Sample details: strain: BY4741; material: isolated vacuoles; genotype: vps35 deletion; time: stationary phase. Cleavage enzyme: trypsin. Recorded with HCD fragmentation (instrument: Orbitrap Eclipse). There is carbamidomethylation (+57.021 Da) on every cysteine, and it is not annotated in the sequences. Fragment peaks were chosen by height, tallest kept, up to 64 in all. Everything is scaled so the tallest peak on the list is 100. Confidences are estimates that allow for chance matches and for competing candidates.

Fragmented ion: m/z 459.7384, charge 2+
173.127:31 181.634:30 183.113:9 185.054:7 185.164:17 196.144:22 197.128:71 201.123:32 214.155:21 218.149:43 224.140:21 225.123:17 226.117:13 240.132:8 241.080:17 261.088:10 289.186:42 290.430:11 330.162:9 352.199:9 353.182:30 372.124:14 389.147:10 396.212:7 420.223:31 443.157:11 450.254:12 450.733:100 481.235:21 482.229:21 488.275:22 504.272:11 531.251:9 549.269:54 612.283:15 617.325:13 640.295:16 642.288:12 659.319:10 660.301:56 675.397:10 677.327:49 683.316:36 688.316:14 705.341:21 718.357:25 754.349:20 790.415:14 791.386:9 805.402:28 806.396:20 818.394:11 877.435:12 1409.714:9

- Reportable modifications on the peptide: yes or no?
  None.

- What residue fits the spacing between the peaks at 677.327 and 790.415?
  They sit 113.088 apart, and that matches leucine or isoleucine (L/I) (residue mass 113.084).

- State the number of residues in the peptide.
  8 amino acid residues.

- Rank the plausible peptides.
  #1 QLQEMAAK: confident

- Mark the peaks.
  m/z 201.123: y2-NH3
m/z 214.155: a2
m/z 218.149: y2
m/z 224.140: b2-H2O
m/z 225.123: b2-NH3
m/z 261.088: internal EM
m/z 289.186: y3
m/z 330.162: y6-H2O^2
m/z 352.199: b3-H2O
m/z 353.182: b3-NH3
m/z 389.147: internal QEM
m/z 420.223: y4
m/z 450.733: p-H2O^2
m/z 481.235: b4-H2O
m/z 482.229: b4-NH3
m/z 531.251: y5-H2O
m/z 549.269: y5
m/z 612.283: b5-H2O
m/z 659.319: y6-H2O
m/z 660.301: y6-NH3
m/z 677.327: y6
m/z 683.316: b6-H2O
m/z 754.349: b7-H2O
m/z 790.415: y7

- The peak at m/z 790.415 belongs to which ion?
  m/z 790.415 is y7: the last 7 residues (LQEMAAK), charge 1+.

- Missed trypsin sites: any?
  None.

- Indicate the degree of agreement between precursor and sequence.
  The m/z calculates to 459.7393, so the error is -2.0 ppm.